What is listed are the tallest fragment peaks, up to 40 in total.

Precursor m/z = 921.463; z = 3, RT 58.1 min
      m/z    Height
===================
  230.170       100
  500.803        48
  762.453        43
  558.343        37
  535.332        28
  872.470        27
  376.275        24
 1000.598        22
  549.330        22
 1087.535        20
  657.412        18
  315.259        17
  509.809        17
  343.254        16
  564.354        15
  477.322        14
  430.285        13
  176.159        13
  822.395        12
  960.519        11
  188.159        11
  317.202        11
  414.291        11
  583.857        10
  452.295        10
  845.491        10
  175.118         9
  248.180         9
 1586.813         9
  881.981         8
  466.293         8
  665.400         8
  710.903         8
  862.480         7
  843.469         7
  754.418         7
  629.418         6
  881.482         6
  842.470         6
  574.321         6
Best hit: [+229.1629]-IAC[+57.0215]K[+229.1629]S[+79.9663]PPPESVDT[+79.9663]PTSTK[+229.1629] (99%)
Mods: a TMT 6/10/11-plex tag on the N-terminus, carbamidomethylation on C3, a TMT 6/10/11-plex tag on K4, phosphorylation on S5, phosphorylation on T13 and a TMT 6/10/11-plex tag on K18; Calculated mass: 2761.3619 Da; Matched intensity: 57%; Cleavages seen: 9 of 17; Protein match: Proliferation marker protein Ki-67 (MKI67, P46013); Measured neutral mass: 2761.367 Da
Assignments: whole tag at 230.170; b5-H3PO4 2+ at 500.803; y5 at 762.453; y1 at 376.275; b5-H3PO4 at 1000.598; b6-H3PO4 2+ at 549.330; a1 at 315.259; b1 at 343.254; y3 at 564.354; y2 at 477.322; y7-H3PO4 at 960.519; b2 at 414.291; y6-H3PO4 at 845.491; b4 2+ at 466.293; y4 at 665.400; b9-H3PO4 2+ at 710.903; b10-H3PO4 2+ at 754.418; b3 at 574.321

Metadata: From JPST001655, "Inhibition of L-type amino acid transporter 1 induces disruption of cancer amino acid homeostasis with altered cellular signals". Biological source: Homo sapiens. Sample conditions: material: biliary tract cancer cells; strain: KKU-213; time: 30 min; extract: Fe(III)-IMAC phosphopeptide enrichment. The protein sample was treated with trypsin for digestion. The peptides were measured on Q Exactive.